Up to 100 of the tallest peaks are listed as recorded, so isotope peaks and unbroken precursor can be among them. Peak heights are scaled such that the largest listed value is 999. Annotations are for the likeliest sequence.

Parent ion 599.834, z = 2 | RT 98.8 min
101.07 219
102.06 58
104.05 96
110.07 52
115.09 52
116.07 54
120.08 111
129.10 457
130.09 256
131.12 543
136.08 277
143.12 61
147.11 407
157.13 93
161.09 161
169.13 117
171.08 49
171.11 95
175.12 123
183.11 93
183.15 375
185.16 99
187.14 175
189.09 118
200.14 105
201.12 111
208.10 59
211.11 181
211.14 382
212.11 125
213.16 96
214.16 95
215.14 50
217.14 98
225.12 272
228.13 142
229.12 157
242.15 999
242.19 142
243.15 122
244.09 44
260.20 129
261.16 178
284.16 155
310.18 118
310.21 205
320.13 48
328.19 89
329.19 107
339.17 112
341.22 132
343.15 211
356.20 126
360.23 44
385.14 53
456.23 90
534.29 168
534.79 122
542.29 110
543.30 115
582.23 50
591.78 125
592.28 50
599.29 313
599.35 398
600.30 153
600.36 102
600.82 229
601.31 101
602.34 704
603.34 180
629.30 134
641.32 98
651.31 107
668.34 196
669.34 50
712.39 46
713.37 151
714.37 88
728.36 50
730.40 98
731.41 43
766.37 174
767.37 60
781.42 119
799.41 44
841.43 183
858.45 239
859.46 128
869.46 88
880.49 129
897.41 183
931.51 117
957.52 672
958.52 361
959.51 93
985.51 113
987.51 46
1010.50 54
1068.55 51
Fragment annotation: 147.11 y1 +K; 260.20 y2 +I; 602.34 y5 +PNM; 730.40 y6 +Q; 858.45 y7 +Q; 957.52 y8 +V; 543.30 y9 2+ +Q; 242.15 b2 +IQ; 341.22 b3 +V; 129.10 y1-H2O; 130.09 y1-NH3; 242.19 y2-H2O; 713.37 y6-NH3; 841.43 y7-NH3; 1068.55 y9-NH3; 225.12 b2-NH3; 214.16 a2; 343.15 internal PNM; 356.20 internal QVQ; 456.23 internal PNMI; 101.07 imm(Q); 104.05 imm(M); 243.15 b2 iso1; 603.34 y5 iso1; 714.37 y6-NH3 iso1; 859.46 y7 iso1; 958.52 y8 iso1
Candidates, best first:
1) IQVQQPNMIK (prob. 0.99)
Modified residues: none; Molecular formula: C52H91N15O15S; Share of listed intensity explained: 42%; Cleavages seen: 7 of 9; Neutral mass: 1197.653 Da; Residues the ladder does not order: P6-M8

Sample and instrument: Origin (species): Homo sapiens. Experimental condition: material: cells; extract: HLA class I bound peptides (immunoprecipitation); fraction: SCX fraction 1. The fragmentation method was HCD.